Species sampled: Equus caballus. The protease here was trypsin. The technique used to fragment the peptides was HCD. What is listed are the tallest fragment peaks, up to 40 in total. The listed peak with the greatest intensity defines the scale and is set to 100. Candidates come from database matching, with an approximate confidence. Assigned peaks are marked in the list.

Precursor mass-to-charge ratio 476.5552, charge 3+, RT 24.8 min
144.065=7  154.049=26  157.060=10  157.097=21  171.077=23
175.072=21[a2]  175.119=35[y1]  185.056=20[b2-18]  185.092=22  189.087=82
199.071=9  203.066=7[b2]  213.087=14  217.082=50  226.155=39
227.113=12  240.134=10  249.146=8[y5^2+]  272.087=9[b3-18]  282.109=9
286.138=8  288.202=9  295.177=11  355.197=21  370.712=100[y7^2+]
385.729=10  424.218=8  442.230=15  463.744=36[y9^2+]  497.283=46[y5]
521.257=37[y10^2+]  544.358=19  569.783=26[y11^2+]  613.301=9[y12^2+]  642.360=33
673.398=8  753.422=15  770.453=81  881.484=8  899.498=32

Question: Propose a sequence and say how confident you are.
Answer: DSSPDADSRPGPAR
Confidence: very strong, 99%
Probably mixed in: SESPKEPEQLRK/3 at m/z 476.59, with b2 at 217.082, y4 at 544.358, y5 at 673.398, y6 at 770.453, y7 at 899.498